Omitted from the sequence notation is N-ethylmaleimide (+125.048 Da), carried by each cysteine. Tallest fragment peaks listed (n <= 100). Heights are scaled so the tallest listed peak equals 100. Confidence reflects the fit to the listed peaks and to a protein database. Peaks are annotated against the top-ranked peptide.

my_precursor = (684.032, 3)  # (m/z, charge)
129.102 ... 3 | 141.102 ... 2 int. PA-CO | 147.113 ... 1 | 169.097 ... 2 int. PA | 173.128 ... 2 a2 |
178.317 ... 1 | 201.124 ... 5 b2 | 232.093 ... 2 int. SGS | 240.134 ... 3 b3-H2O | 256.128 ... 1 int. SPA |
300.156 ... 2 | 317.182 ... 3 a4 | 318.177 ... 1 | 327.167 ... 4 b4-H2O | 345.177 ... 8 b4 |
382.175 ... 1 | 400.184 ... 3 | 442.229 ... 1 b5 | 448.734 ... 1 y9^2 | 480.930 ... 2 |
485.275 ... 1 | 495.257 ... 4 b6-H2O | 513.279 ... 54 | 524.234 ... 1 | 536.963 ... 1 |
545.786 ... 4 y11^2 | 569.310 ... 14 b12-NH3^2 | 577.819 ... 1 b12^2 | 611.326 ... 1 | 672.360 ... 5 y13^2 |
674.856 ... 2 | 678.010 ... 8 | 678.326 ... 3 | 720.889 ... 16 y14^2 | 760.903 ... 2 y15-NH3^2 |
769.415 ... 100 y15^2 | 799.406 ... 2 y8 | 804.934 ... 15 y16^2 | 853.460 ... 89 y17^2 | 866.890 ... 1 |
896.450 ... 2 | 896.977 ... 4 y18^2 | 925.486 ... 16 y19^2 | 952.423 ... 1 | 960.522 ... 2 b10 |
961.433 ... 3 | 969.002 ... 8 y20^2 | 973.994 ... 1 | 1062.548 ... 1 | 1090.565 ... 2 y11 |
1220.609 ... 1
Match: LSGSPAPPPRPPPPSGSPAQR - high, 99%
Calculated monoisotopic mass: 2049.0756 Da; Intensity explained: 76%; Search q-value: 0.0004; Protein: BY PROTMAP: gi|342320542|gb|EGU12482.1| Parotid hormone [Rhodotorula glutinis ATCC 204091] (FGENESH: predicted gene_7.101, A0A0K3CH55); Location: 649-669; Observed mass: 2049.074 Da; Order not fixed by the main ion series: P9-R10, P14-R21

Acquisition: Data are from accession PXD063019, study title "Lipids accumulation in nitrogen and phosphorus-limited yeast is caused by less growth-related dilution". The study covers Yarrowia lipolytica and Rhodotorula toruloides. Conditions of this sample: strain: IFO0880; material: cells; method: label-free data-dependent acquisition, Orbitrap Fusion Lumos. The digestion used trypsin. MS2 fragmentation method: HCD.